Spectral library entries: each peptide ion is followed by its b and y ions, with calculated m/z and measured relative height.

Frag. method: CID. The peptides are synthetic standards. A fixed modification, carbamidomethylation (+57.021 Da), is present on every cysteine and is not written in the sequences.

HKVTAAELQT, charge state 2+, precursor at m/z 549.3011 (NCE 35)
248.124  6 <y2>
361.208  4 <y3>
365.230  4 <b3>
369.201  4 <b7^2>
425.743  12 <b8^2>
466.277  15 <b4>
480.772  21 <y9^2>
490.251  100 <y4>
537.314  21 <b5>
608.352  8 <b6>
632.325  2 <y6>
737.394  13 <b7>
832.441  4 <y8>
850.478  21 <b8>
960.536  4 <y9>
978.537  12 <b9>

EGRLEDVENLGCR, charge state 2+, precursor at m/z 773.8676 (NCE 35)
343.172  9 <b3>
374.674  4 <y6^2>
392.171  6 <y3>
424.208  2 <y7^2>
456.257  6 <b4>
505.255  6 <y4>
546.243  2 <y9^2>
585.299  15 <b5>
602.785  9 <y10^2>
606.796  2 <b11^2>
619.298  27 <y5>
680.836  7 <y11^2>
686.812  5 <b12^2>
700.326  98 <b6>
709.346  77 <y12^2>
748.341  15 <y6>
799.394  4 <b7>
847.409  100 <y7>
928.437  21 <b8>
962.436  22 <y8>
1042.480  6 <b9>
1091.479  11 <y9>
1155.564  9 <b10>
1204.563  13 <y10>
1212.585  4 <b11>
1372.616  4 <b12>

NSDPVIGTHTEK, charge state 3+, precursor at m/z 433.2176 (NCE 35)
147.113  1 <y1>
202.082  15 <b2>
257.635  2 <y4^2>
317.109  4 <b3>
336.669  12 <y6^2>
377.203  2 <y3>
414.162  2 <b4>
442.745  4 <y8^2>
491.272  100 <y9^2>
513.230  2 <b5>
514.262  2 <y4>
548.785  56 <y10^2>
576.270  2 <b11^2>
592.301  37 <y11^2>
615.310  1 <y5>
672.331  10 <y6>
785.415  4 <y7>

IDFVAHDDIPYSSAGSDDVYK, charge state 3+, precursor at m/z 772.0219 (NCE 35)
310.176  4 <y2>
399.693  2 <b7^2>
409.245  2 <y3>
471.214  2 <y9^2>
513.748  3 <b9^2>
514.730  4 <y10^2>
524.271  3 <y4>
562.275  5 <b10^2>
639.298  8 <y5>
643.806  13 <b11^2>
644.788  100 <y12^2>
683.351  2 <b6>
687.322  19 <b12^2>
701.330  9 <y13^2>
726.330  16 <y6>
730.838  15 <b13^2>
758.844  12 <y14^2>
783.352  93 <y7>
794.868  14 <b15^2>
798.378  3 <b7>
838.384  7 <b16^2>
854.389  28 <y8>
895.897  2 <b17^2>
913.405  8 <b8>
920.405  2 <y17^2>
941.421  21 <y9>
953.411  3 <b18^2>
1002.945  14 <b19^2>
1026.489  75 <b9>
1028.453  26 <y10>
1043.474  4 <y19^2>
1084.476  15 <b20^2>
1191.516  5 <y11>
1286.605  6 <b11>
1288.569  5 <y12>
1373.637  2 <b12>